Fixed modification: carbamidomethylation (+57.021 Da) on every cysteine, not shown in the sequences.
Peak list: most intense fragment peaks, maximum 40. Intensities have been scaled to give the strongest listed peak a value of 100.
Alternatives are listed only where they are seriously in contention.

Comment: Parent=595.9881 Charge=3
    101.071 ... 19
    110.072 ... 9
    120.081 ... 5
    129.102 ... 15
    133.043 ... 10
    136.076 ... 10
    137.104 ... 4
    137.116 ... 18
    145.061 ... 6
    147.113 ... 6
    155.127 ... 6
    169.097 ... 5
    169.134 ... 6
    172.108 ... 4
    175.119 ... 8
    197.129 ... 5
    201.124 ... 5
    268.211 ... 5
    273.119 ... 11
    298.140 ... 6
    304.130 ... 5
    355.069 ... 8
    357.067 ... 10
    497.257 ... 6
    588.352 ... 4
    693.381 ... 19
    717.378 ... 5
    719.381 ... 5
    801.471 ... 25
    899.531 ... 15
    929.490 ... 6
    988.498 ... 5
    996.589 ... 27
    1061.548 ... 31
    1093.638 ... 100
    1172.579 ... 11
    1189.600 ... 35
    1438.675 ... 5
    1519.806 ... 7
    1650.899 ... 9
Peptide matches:
- SGQYSAVPPPQAVQTKK (prob. 90%)
Calculated mass: 1784.9421 Da | Mass error: +0.2 ppm | Explained intensity: 42% | Cleavages seen: 6 of 16 | Stretches of unproven order: S1-G2, Y4-V7, P10-K16
Matched peaks: immonium Q (101.071), y1-H2O (129.102), immonium Y (136.076), b2 (145.061), y1 (147.113), b3 (273.119), y8 (899.531), y9 (996.589), y10 (1093.638)

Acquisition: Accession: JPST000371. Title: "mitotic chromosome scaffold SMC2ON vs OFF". Species sampled: Gallus gallus. Experimental condition: material: mitotic chromosome scaffold; silac mix: SMC2 on versus SMC2 off. Protein digestion was performed with trypsin. Run on LTQ Orbitrap Velos.